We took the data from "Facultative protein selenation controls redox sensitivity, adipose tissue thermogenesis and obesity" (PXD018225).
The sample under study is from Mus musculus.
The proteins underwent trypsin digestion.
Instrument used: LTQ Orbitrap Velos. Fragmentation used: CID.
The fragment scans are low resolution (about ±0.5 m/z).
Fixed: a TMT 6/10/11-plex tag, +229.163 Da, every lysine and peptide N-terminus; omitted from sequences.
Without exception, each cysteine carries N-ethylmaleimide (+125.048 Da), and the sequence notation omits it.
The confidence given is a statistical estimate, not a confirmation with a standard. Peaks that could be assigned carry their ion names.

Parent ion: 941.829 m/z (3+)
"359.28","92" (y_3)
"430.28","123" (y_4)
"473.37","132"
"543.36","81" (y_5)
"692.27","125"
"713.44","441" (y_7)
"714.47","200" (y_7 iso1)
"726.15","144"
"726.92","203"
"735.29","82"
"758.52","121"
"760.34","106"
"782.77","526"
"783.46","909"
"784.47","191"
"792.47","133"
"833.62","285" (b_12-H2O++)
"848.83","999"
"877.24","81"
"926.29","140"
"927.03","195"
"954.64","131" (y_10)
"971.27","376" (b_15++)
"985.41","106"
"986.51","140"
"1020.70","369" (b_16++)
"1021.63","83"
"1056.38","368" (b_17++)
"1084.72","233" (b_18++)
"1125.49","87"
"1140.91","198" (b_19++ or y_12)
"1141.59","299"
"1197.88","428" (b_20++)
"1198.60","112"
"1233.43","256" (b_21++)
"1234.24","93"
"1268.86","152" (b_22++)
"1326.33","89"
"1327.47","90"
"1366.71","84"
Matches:
1. YCTFNDDIQGTASVAVAGLLAALR - 90%
Elemental formula: C122[13C]4H200N31[15N]O39S | Monoisotopic mass: 2822.4476 Da | Intensity explained: 41% | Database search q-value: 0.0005 | Protein match: NADP-dependent malic enzyme (Me1, P06801) | Protein's organism: Mus musculus